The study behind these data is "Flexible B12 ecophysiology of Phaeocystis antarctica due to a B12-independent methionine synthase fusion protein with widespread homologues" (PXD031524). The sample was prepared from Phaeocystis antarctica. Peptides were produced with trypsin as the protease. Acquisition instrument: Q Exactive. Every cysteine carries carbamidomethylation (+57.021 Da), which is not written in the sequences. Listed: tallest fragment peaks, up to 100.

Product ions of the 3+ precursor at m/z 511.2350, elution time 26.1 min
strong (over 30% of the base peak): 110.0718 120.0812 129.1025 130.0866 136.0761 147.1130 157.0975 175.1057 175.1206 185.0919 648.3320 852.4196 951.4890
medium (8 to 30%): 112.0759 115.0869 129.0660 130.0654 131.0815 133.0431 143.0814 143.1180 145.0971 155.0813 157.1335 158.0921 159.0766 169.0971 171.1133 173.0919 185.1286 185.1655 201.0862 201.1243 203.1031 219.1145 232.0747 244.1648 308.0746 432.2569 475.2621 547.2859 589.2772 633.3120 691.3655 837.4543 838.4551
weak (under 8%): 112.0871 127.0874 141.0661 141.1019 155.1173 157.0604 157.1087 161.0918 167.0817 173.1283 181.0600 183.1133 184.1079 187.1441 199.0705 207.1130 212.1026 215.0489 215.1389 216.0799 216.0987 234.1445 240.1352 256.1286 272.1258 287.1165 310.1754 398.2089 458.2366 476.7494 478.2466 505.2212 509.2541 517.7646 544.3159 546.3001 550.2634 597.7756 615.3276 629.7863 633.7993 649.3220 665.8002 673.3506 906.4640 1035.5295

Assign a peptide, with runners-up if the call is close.
TTACM[Oxidation]VGFTDKER
P(correct): 0.99

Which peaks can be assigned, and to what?
175.12: y1 | 432.26: y3 | 547.29: y4 | 648.33: y5 | 398.21: y6++ | 852.42: y7 | 951.49: y8 | 629.79: y10++ | 203.10: b2 | 157.11: y1-H2O | 158.09: y1-NH3 | 185.09: b2-H2O | 256.13: b3-H2O | 175.11: a2 | 112.09: Imm-R-NH3 | 120.08: Imm-F | 133.04: Imm-C(cam)

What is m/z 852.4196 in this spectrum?
m/z 852.4196 = y7; the last 7 residues (GFTDKER), charge 1+.

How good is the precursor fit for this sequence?
The calculated m/z is 511.2342, so the error is +1.6 ppm.